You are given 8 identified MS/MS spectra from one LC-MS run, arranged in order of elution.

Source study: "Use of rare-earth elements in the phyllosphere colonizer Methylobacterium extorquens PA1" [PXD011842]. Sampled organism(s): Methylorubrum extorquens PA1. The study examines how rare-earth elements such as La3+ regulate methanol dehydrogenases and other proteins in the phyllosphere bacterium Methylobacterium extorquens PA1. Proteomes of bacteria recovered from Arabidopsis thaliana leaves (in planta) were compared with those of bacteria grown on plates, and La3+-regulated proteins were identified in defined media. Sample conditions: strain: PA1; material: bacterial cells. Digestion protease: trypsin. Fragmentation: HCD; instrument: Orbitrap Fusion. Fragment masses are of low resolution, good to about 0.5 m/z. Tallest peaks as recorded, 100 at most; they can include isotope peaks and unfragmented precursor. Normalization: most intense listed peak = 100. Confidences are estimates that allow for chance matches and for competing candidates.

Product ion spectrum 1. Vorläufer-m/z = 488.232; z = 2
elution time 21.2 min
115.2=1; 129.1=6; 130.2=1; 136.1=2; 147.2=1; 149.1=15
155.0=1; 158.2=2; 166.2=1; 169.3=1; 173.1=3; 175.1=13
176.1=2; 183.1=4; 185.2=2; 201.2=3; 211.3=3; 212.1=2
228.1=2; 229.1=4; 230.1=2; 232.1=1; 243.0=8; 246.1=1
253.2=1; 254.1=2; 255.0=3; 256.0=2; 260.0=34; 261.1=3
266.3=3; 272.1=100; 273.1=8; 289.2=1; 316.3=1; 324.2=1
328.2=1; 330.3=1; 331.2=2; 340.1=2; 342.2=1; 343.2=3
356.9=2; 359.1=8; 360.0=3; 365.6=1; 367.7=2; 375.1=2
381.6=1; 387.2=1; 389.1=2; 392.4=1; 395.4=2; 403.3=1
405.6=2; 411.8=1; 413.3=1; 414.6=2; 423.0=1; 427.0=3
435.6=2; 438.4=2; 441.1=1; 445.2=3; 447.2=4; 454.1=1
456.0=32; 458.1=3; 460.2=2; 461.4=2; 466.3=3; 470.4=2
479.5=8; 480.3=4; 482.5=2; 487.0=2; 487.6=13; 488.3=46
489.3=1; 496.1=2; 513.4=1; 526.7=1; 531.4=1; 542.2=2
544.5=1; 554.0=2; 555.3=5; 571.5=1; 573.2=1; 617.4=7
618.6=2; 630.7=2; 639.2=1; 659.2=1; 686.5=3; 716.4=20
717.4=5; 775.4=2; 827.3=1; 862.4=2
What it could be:
  MQVETDPR (0.99)
PTMs: none
Calculated monoisotopic mass: 974.4491 Da
Intensity explained: 42%
Order taken from the database: M1-Q2, E4-D6
Ion assignments: y1+ at 175.1; y2+ at 272.1; y5+ at 617.4; y6+ at 716.4; b2+ at 260.0; b3+ at 359.1; y1-NH3+ at 158.2; y2-H2O+ at 254.1; b2-NH3+ at 243.0; a4+ at 460.2; b3+ isotope at 360.0; y6+ isotope at 717.4

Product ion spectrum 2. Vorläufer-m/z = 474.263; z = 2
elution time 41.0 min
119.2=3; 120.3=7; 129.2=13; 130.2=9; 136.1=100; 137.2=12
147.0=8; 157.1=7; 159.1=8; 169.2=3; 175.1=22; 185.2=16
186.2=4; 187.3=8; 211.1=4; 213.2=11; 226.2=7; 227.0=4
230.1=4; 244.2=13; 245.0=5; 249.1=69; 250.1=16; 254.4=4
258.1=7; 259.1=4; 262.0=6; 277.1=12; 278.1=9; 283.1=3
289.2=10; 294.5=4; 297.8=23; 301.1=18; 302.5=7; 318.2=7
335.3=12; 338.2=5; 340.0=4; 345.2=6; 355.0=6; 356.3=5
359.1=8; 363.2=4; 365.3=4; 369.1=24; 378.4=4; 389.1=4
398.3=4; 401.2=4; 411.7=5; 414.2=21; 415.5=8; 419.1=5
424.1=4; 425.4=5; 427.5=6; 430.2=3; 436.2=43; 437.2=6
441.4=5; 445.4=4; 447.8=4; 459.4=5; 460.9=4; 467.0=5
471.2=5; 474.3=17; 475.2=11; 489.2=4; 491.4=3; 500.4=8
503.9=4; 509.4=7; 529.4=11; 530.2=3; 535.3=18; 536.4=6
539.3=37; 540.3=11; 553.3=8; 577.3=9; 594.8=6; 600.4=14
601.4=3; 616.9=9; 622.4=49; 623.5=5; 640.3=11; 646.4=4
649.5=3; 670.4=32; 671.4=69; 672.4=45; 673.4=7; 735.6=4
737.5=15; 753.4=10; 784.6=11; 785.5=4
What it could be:
  YLAADLGPK (0.99)
PTMs: none
Calculated monoisotopic mass: 946.5124 Da
Intensity explained: 24%
Species: Methylorubrum extorquens
Order taken from the database: none
Ion assignments: y1+ at 147.0; y2+ at 244.2; y3+ at 301.1; y4+ at 414.2; y5+ at 529.4; y6+ at 600.4; y7+ at 671.4; y8+ at 784.6; b2+ at 277.1; y1-H2O+ at 129.2; b4-H2O+ at 401.2; a2+ at 249.1; y5+ isotope at 530.2; y6+ isotope at 601.4; y8+ isotope at 785.5

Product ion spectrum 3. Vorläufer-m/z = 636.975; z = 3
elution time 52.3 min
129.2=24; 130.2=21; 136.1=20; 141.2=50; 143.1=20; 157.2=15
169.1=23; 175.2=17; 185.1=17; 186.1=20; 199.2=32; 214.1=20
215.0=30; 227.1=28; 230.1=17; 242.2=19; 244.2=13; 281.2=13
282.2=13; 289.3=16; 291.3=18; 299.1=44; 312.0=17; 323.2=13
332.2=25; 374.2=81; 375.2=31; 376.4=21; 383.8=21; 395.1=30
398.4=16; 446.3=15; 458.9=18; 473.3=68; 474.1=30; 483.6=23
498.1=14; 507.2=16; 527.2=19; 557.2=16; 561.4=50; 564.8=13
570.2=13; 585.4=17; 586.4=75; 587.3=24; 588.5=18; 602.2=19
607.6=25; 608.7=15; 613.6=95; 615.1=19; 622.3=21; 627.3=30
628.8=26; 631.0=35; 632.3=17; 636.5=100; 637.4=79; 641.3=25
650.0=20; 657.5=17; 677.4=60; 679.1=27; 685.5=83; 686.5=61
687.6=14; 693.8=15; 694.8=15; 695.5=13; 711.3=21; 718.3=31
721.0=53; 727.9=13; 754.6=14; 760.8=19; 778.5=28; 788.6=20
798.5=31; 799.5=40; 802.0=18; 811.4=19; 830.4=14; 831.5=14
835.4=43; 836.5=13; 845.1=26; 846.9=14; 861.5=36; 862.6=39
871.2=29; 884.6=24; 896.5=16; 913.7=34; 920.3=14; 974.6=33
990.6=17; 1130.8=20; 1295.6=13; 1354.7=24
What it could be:
  APANDSPQDFEKLTGYR (0.99)
PTMs: none
Calculated monoisotopic mass: 1907.9014 Da
Intensity explained: 21%
Species: Methylorubrum extorquens
Order taken from the database: F10-T14, G15-Y16
Ion assignments: y1+ at 175.2; y3+ at 395.1; y8++ at 507.2; y9++ at 564.8; y10++ at 628.8; y11++ at 677.4; y12++ at 721.0; y13++ at 778.5; y14++ at 835.4; y15++ at 871.2; y16+++ at 613.6; b2+ at 169.1; b9+ at 896.5; y1-H2O+ at 157.2; a2+ at 141.2; p-H2O+++ at 631.0; imm Y at 136.1

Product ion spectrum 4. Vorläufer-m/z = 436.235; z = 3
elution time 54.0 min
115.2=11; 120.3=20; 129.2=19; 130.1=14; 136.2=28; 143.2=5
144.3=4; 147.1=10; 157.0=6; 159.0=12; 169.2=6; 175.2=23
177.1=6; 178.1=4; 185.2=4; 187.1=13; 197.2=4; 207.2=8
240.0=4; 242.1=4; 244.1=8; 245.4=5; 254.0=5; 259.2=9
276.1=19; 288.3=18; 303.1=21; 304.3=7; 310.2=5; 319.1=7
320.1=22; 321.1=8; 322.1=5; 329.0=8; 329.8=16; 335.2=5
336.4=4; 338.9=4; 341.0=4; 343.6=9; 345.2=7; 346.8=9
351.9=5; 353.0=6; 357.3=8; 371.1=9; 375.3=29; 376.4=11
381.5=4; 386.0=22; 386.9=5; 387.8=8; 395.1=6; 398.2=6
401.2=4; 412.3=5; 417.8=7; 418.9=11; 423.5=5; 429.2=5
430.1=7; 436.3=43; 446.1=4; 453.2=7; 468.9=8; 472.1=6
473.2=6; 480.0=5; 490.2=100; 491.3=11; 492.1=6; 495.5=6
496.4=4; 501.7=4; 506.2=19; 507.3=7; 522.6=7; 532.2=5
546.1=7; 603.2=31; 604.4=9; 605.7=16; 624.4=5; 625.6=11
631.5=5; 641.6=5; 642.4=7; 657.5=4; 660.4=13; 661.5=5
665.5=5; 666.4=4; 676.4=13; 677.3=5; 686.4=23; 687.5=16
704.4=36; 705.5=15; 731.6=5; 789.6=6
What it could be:
  YRWPTIDVTR (0.99)
PTMs: none
Calculated monoisotopic mass: 1305.6830 Da
Intensity explained: 35%
Species: Methylorubrum extorquens
Order taken from the database: Y1-R2, T5-I6
Ion assignments: y1+ at 175.2; y2+ at 276.1; y3+ at 375.3; y4+ at 490.2; y6+ at 704.4; b2+ at 320.1; b3+ at 506.2; b2-NH3+ at 303.1; b5-H2O++ or y6-H2O++ at 343.6; b4+ or y5+ at 603.2; y6-H2O+ or b5-H2O+ at 686.4; imm W at 159.0; y4+ isotope at 491.3; b3+ isotope at 507.3; y6+ isotope at 705.5

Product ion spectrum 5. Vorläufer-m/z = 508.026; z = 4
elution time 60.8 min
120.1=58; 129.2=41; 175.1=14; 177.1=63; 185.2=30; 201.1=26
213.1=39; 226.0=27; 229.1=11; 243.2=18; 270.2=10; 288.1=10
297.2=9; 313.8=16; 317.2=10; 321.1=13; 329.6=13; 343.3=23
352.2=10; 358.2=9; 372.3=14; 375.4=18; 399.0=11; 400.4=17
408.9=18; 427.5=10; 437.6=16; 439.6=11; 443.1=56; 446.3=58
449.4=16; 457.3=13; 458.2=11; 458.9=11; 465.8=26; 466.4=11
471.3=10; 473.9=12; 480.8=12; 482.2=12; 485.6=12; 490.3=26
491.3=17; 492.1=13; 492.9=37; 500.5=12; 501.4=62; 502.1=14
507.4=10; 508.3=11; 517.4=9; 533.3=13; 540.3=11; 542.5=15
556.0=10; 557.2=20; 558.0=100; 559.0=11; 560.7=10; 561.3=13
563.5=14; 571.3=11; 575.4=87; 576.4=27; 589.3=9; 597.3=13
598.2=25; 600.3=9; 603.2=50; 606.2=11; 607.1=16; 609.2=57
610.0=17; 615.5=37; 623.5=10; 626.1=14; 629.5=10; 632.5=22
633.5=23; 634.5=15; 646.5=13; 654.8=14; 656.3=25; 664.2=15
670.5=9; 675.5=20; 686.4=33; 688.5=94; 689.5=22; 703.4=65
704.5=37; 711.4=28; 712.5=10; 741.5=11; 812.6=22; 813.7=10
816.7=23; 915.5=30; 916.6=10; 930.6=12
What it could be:
  GFLRDNPDIANKIEASIR (0.99)
PTMs: none
Calculated monoisotopic mass: 2028.0752 Da
Intensity explained: 43%
Species: Methylorubrum extorquens
Order taken from the database: G1-F2, L3-D5, N11-K12, A15-I17
Ion assignments: y1+ at 175.1; y4+ at 446.3; y5+ at 575.4; y6+ at 688.5; y8+ at 930.6; y9++ at 501.4; y10++ at 558.0; y11++ at 615.5; y12++ at 664.2; y12+++ at 443.1; y16+++ at 609.2; b5+ at 589.3; b6+ at 703.4; b6++ at 352.2; b8+ at 915.5; y3-NH3+ at 358.2; b4-NH3+ at 457.3; a2+ at 177.1; imm F at 120.1; y5+ isotope at 576.4; y6+ isotope at 689.5; b6+ isotope at 704.5; b8+ isotope at 916.6

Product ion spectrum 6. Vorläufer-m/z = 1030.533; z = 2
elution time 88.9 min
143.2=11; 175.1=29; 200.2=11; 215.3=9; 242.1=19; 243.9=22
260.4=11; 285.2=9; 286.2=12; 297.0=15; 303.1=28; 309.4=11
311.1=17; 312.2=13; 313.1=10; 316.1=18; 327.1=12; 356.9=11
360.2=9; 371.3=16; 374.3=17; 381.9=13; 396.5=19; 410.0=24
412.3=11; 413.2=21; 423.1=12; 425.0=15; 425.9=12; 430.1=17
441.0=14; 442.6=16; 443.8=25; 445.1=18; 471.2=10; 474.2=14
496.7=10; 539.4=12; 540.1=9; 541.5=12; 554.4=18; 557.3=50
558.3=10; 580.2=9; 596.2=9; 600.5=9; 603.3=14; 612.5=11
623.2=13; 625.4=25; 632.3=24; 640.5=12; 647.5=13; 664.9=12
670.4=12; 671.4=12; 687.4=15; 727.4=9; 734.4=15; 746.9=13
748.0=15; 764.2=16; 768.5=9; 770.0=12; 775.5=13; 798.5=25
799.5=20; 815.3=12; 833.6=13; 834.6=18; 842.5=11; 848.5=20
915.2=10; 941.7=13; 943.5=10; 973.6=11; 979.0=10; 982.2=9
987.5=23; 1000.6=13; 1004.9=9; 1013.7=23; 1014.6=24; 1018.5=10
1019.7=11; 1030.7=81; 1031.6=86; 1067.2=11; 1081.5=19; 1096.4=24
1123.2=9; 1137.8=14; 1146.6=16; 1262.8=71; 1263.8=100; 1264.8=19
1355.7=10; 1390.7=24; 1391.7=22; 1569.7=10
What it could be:
  LDEAGALQPFGQVAFAAAAGR (0.99)
PTMs: none
Calculated monoisotopic mass: 2059.0487 Da
Intensity explained: 20%
Order taken from the database: L1-A6, P9-F10, G11-V13, A14-A17, A19-G20
Ion assignments: y1+ at 175.1; y3+ at 303.1; y4+ at 374.3; y8+ at 734.4; y11+ at 1018.5; y13+ at 1262.8; y14+ at 1390.7; b6+ at 557.3; b7+ at 670.4; b8+ at 798.5; y3-H2O+ at 285.2; y3-NH3+ at 286.2; b11-H2O+ at 1081.5; b6+ isotope at 558.3; y14+ isotope at 1391.7

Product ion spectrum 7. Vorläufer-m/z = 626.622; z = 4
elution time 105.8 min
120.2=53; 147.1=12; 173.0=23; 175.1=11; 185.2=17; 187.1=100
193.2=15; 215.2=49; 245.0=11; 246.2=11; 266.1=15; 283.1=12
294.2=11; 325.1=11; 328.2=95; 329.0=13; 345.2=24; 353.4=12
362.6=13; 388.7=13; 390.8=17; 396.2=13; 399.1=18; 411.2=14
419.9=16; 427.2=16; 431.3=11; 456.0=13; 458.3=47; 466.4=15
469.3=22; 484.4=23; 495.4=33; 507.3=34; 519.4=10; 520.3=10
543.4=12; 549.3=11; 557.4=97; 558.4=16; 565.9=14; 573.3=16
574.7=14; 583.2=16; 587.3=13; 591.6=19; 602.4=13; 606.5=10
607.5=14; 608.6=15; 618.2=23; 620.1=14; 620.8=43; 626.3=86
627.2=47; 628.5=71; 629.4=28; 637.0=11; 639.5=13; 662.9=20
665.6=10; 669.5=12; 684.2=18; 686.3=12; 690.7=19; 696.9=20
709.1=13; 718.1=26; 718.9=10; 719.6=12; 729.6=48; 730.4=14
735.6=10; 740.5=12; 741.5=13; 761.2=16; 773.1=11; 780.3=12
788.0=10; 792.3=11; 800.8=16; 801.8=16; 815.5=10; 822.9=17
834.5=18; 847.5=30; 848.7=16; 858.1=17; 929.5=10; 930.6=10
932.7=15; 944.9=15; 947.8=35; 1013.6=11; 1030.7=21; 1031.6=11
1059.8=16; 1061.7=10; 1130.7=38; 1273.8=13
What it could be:
  TLLVPVTLHDALPSVFATAVLVAR (0.99)
PTMs: none
Calculated monoisotopic mass: 2502.4574 Da
Intensity explained: 28%
Species: Methylorubrum extorquens
Order taken from the database: T1-L2, P5-L12, P13-S14, V15-A19
Ion assignments: y1+ at 175.1; y2+ at 246.2; y3+ at 345.2; y4+ at 458.3; y5+ at 557.4; b2+ at 215.2; b3+ at 328.2; b4+ at 427.2; b12+ at 1273.8; b14++ at 729.6; a2+ at 187.1; y9-H2O+ or b18-H2O++ at 929.5; imm F at 120.2; y5+ isotope at 558.4

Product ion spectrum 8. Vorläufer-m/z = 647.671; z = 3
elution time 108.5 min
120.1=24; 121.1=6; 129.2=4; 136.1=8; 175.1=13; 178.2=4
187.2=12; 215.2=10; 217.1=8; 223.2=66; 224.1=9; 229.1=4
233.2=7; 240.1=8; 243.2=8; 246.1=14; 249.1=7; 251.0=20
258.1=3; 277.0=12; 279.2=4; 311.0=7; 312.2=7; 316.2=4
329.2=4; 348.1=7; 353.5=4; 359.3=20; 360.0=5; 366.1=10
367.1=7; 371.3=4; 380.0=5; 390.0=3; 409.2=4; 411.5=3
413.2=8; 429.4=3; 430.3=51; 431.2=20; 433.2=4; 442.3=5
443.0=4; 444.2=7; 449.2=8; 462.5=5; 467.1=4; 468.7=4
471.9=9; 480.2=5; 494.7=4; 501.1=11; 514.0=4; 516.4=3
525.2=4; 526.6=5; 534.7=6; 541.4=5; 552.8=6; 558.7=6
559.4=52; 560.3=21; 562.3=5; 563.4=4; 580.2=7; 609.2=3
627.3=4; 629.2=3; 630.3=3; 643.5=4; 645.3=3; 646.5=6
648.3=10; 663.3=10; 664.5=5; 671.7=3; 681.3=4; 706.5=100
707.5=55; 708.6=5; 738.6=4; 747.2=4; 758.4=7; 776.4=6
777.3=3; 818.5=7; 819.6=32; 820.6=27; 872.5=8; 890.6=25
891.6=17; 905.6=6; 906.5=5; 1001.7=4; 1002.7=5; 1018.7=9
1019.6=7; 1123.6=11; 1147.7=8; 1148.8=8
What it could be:
  SYDTLTLEQALFEALAR (0.99)
PTMs: none
Calculated monoisotopic mass: 1939.9891 Da
Intensity explained: 59%
Order taken from the database: S1-Y2, T4-L5, T6-L7
Ion assignments: y1+ at 175.1; y2+ at 246.1; y3+ at 359.3; y4+ at 430.3; y5+ at 559.4; y6+ at 706.5; y7+ at 819.6; y8+ at 890.6; y9+ at 1018.7; y10+ at 1147.7; b2+ at 251.0; b3+ at 366.1; b5+ at 580.2; y4-NH3+ at 413.2; b4-H2O+ at 449.2; b6-H2O+ at 663.3; b7-H2O+ at 776.4; a2+ at 223.2; imm F at 120.1; imm Y at 136.1; y4+ isotope at 431.2; y5+ isotope at 560.3; b6-H2O+ isotope at 664.5; y6+ isotope at 707.5; b7-H2O+ isotope at 777.3; y8+ isotope at 891.6; y9+ isotope at 1019.6